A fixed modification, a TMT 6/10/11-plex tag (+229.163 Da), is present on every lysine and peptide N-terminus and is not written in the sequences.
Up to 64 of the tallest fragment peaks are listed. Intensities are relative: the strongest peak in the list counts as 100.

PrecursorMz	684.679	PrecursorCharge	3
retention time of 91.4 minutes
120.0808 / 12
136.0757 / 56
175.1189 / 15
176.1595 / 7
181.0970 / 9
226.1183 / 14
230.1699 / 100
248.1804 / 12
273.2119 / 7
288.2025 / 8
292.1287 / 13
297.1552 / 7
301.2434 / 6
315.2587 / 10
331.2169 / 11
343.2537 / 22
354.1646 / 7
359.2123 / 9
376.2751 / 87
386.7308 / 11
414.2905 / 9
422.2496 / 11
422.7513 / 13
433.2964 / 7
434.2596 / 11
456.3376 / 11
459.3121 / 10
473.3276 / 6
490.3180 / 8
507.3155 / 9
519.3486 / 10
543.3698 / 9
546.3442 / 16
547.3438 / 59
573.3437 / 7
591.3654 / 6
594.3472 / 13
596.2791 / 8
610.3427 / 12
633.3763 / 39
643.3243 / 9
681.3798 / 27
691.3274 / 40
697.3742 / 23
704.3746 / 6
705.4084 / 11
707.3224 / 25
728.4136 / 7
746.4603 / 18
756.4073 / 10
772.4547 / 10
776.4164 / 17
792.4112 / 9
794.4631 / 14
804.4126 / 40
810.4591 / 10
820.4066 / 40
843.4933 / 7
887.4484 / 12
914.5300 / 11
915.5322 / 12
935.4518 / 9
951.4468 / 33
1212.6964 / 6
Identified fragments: [(230.17, "cleaved tag"), (376.28, "y1"), (136.08, "imm. Y"), (820.41, "b6"), (681.38, "y4"), (707.32, "b5"), (794.46, "y5"), (594.35, "y3"), (331.22, "a1"), (756.41, "b6-64"), (643.32, "b5-64"), (359.21, "b1"), (507.32, "y2"), (792.41, "a6")]
Matches:
1. ESM[Oxidation]GGIM[Oxidation]YQLSSMK | likely, 80%
2. ESM[Oxidation]GGIMYQLSSM[Oxidation]K | unlikely, 20%
Protein match: V-type proton ATPase catalytic subunit A isoform 1 (Vha68-1, P48602)
Taxon: Drosophila melanogaster

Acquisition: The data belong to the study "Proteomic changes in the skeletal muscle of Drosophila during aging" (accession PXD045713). Origin (species): Drosophila melanogaster. Sample conditions: run type: fraction series; strain: w1118; material: thorax (skeletal muscle), male; mixed conditions: age 1 week and 8 weeks; fraction: 6. Enzyme: trypsin. Acquisition details: instrument Orbitrap Fusion, fragmentation HCD.